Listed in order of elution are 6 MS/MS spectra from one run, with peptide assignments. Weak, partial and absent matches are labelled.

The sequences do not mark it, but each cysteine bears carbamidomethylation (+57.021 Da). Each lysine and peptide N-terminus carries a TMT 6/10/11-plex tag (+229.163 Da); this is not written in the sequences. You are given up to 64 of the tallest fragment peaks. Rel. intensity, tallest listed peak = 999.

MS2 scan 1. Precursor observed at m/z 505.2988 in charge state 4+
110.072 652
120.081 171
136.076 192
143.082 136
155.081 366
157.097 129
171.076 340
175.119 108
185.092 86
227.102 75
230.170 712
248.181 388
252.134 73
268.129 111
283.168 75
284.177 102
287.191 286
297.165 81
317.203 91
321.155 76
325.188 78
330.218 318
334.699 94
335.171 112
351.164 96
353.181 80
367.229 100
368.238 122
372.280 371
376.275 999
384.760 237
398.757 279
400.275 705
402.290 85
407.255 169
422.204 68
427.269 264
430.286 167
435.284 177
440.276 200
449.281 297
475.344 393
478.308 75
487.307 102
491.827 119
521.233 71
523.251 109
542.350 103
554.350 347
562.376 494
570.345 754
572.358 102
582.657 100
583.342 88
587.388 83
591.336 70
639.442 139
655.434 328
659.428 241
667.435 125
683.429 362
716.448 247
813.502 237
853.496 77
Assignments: 143.08 [int P[Oxidation]G-CO] | 155.08 [int GP] | 157.10 [int PS-CO] | 171.08 [int P[Oxidation]G] | 185.09 [int PS] | 230.17 [intact tag] | 252.13 [int GPP] | 268.13 [int P[Oxidation]GP] | 287.19 [b1] | 330.22 [y4(2+)] | 353.18 [int PPGT] | 372.28 [a2] | 376.28 [y1] | 400.28 [b2] | 407.26 [y6(2+)] | 422.20 [int P[Oxidation]GPPG] | 475.34 [y2] | 523.25 [int P[Oxidation]GPPGT] | 542.35 [a4] | 562.38 [y3] | 570.35 [b4] | 583.34 [y10(2+)] | 655.43 [a5] | 659.43 [y4] | 683.43 [b5] | 716.45 [y5] | 813.50 [y6] | 853.50 [b7]
Putative peptide: GIP[Oxidation]GLP[Oxidation]GPPGTPGPSVK - 0.70; something else - 0.30

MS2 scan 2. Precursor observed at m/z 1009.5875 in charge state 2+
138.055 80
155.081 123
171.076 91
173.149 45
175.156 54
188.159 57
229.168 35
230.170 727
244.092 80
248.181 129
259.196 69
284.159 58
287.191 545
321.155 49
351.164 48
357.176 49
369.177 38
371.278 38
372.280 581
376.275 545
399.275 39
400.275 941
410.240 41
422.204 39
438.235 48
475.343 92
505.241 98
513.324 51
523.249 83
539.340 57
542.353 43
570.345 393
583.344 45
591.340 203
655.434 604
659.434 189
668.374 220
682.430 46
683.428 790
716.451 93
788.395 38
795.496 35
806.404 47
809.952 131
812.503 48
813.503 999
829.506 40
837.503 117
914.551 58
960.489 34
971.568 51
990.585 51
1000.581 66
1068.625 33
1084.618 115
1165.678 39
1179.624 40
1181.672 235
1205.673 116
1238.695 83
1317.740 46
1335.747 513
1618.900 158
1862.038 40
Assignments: 155.08 [int PG] | 171.08 [int P[Oxidation]G] | 230.17 [intact tag] | 259.20 [a1] | 284.16 [int IP[Oxidation]G] | 287.19 [b1] | 369.18 [int PP[Oxidation]GT] | 372.28 [a2] | 376.28 [y1] | 400.28 [b2] | 422.20 [int PGPP[Oxidation]G] | 438.24 [int P[Oxidation]GLPG] | 475.34 [y2] | 513.32 [b3] | 523.25 [int PGPP[Oxidation]GT] | 542.35 [a4] | 570.35 [b4] | 591.34 [y10(2+)] | 655.43 [a5] | 659.43 [y4] | 668.37 [y12(2+)] | 683.43 [b5] | 716.45 [y5] | 795.50 [y6-H2O] | 809.95 [y15(2+)] | 813.50 [y6] | 837.50 [b7] | 914.55 [y7] | 971.57 [y8] | 1000.58 [precursor-H2O(2+)] | 1084.62 [y9] | 1181.67 [y10] | 1205.67 [b11] | 1238.70 [y11] | 1317.74 [y12-H2O] | 1335.75 [y12] | 1618.90 [y15]
Putative peptide: GIP[Oxidation]GLPGPP[Oxidation]GTPGPSVK - 0.70; something else - 0.30

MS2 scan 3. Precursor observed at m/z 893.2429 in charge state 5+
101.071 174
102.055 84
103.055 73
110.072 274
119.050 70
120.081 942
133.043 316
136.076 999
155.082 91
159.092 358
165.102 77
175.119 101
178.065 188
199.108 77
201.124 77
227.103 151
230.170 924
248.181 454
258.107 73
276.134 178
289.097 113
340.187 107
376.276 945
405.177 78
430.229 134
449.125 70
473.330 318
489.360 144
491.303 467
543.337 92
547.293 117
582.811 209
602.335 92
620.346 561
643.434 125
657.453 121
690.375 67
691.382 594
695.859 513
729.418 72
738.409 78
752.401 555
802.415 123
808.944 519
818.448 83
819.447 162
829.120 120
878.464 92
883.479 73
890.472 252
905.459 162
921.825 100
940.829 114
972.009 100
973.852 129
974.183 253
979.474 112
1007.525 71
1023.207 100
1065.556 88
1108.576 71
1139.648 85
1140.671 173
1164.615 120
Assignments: 101.07 [immonium Q] | 102.06 [immonium E] | 110.07 [immonium H] | 120.08 [immonium F] | 133.04 [immonium C(cam)] | 136.08 [immonium Y] | 199.11 [int PE-CO] | 227.10 [int PE] | 230.17 [intact tag] | 258.11 [int QE] | 276.13 [int FQ] | 289.10 [int CQ] | 340.19 [int PEL] | 376.28 [y1] | 405.18 [int FQE] | 449.13 [int CCQ] | 491.30 [y2] | 547.29 [b6(2+)] | 582.81 [b7(2+)] | 602.34 [y3-H2O] | 620.35 [y3] | 691.38 [y4] | 695.86 [b9(2+)] | 752.40 [b10(2+)] | 802.42 [y5-NH3] | 808.94 [b11(2+)] | 819.45 [y5] | 829.12 [b16(3+)] | 883.48 [b17(3+)] | 890.47 [b12(2+)] | 921.83 [b18(3+)] | 940.83 [b19(3+)] | 972.01 [b13(2+)] | 973.85 [b20(3+)] | 974.18 [b20(3+) M+1] | 979.47 [y6] | 1007.53 [b14(2+)] | 1065.56 [b22(3+)] | 1108.58 [b23(3+)] | 1164.62 [b7]
Putative peptide: RHPYFYAPELLYYANKYN[Deamidated]GVFQECCQAEDK - 0.70; RHPYFYAPELLYYAN[Deamidated]KYNGVFQECCQAEDK - 0.10; RHPYFYAPELLYYANKYNGVFQECCQAEDK as its M+1 isotope - 0.05

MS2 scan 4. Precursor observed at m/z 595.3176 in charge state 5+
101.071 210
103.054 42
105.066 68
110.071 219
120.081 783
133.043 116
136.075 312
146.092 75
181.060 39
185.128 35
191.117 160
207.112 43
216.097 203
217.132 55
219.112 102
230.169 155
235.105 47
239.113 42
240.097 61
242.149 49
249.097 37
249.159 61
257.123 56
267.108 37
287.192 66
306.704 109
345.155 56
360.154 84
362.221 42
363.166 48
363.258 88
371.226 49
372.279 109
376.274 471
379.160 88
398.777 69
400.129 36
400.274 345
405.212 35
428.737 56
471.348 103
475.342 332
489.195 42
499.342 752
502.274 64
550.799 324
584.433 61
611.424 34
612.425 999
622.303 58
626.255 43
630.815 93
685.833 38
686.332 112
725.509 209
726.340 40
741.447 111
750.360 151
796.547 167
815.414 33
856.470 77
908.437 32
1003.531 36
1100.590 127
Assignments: no assignments
Putative peptide: unknown

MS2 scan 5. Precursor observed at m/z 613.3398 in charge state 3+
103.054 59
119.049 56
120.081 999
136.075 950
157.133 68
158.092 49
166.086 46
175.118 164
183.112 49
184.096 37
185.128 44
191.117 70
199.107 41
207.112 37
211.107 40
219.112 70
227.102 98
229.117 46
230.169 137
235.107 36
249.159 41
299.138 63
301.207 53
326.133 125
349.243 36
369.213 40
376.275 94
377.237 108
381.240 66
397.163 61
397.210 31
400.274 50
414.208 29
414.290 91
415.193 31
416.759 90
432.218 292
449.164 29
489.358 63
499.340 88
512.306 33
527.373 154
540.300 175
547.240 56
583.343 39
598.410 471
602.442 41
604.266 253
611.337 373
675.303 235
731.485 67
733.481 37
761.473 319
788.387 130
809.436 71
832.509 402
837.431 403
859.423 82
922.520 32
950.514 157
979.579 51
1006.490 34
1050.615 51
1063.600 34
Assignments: 120.08 [immonium F] | 136.08 [immonium Y] | 157.13 [int LA-CO] | 158.09 [y1-NH3] | 175.12 [y1] | 185.13 [int LA] | 191.12 [int AF-CO] | 207.11 [int AY-CO] | 219.11 [int AF] | 230.17 [intact tag] | 235.11 [int AY] | 301.21 [b1] | 414.21 [y3-H2O] | 414.29 [b2] | 415.19 [y3-NH3] | 432.22 [y3] | 527.37 [b3] | 547.24 [y4] | 598.41 [b4] | 604.27 [y5] | 675.30 [y6] | 733.48 [a5] | 761.47 [b5] | 788.39 [y7] | 832.51 [b6] | 859.42 [y8] | 979.58 [b7] | 1006.49 [y9] | 1050.62 [b8]
Putative peptide: ALLAYAFALAGN[Deamidated]QER - 0.99

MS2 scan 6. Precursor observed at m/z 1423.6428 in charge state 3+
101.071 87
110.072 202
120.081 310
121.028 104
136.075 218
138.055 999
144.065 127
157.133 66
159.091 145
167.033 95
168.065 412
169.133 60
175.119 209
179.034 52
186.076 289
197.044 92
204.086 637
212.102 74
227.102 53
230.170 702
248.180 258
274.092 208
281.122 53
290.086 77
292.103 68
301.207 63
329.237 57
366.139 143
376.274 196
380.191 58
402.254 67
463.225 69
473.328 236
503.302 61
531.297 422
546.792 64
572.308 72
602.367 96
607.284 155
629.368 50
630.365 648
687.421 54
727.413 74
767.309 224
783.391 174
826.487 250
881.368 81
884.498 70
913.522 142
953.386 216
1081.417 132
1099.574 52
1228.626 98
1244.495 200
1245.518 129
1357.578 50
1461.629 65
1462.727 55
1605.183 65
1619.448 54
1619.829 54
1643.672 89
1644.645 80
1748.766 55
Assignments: 101.07 [immonium Q] | 120.08 [immonium F] | 136.08 [immonium Y] | 159.09 [immonium W] | 175.12 [y1] | 230.17 [intact tag] | 301.21 [b1] | 402.25 [b2] | 463.23 [y4] | 503.30 [a3] | 531.30 [b3] | 602.37 [a4] | 607.28 [y6] | 630.37 [b4] | 727.41 [b5] | 767.31 [y7] | 826.49 [b6] | 913.52 [b7] | 953.39 [y8] | 1228.63 [b9] | 1244.50 [y10] | 1357.58 [y11] | 1462.73 [b11] | 1643.67 [y14]
Putative peptide: ATEVPVSWESFNN[Deamidated]GDCFILDLGNDIYQWCGSSSNR as its M+1 isotope - 0.65; ATEVPVSWESFN[Deamidated]NGDCFILDLGNDIYQWCGSSSNR as its M+1 isotope - 0.10; ATEVPVSWESFNNGDCFILDLGNDIYQWCGSSSNR as its M+2 isotope - 0.05; something else - 0.20

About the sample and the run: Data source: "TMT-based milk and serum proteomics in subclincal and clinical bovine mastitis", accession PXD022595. Taxon: Bos taurus. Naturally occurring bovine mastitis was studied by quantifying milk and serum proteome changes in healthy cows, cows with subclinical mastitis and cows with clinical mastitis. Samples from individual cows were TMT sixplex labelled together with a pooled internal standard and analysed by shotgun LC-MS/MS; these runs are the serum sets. The sample: material: serum. Protease used: trypsin. For these measurements the instrument was Q Exactive.